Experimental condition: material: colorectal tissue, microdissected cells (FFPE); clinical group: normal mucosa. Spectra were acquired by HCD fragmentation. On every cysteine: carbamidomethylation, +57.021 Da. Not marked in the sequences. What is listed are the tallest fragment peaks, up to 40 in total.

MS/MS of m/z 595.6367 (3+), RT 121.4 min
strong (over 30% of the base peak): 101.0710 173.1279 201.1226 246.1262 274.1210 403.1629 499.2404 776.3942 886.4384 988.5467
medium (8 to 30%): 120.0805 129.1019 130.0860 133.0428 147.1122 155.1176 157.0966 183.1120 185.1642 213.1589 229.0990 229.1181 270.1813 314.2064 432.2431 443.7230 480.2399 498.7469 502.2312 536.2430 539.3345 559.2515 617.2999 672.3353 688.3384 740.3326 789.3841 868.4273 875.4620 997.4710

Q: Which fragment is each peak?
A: 147.1122 [y1], 480.2399 [y4], 617.2999 [y5], 688.3384 [y6], 789.3841 [y7], 886.4384 [y8], 443.7230 [y8++], 274.1210 [b2], 403.1629 [b3], 502.2312 [b4], 672.3353 [b6], 129.1019 [y1-H2O], 130.0860 [y1-NH3], 868.4273 [y8-H2O], 997.4710 [y9-NH3], 498.7469 [y9-H2O++], 499.2404 [y9-NH3++], 133.0428 [a1], 246.1262 [a2], 157.0966 [int GV], 185.1642 [int VL-CO], 201.1226 [int EV-CO], 213.1589 [int VL], 229.1181 [int EV], 270.1813 [int VLG], 536.2430 [int PTAHE], 101.0710 [imm(Q)], 120.0805 [imm(F)]

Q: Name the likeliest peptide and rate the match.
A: {"CLEVLGVQPTAHEGFK": 0.99}

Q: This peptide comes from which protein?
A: UDP-GlcNAc:betaGal beta-1,3-N-acetylglucosaminyltransferase 7 (B3GNT7, Q8NFL0), residues 333 to 348.

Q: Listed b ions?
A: b2, b3, b4 and b6.

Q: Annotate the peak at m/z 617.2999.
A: m/z 617.2999 = y5; the last 5 residues (HEGFK), charge 1+.

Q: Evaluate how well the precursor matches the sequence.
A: The m/z should be 595.6382 in theory, so the error is -2.5 ppm.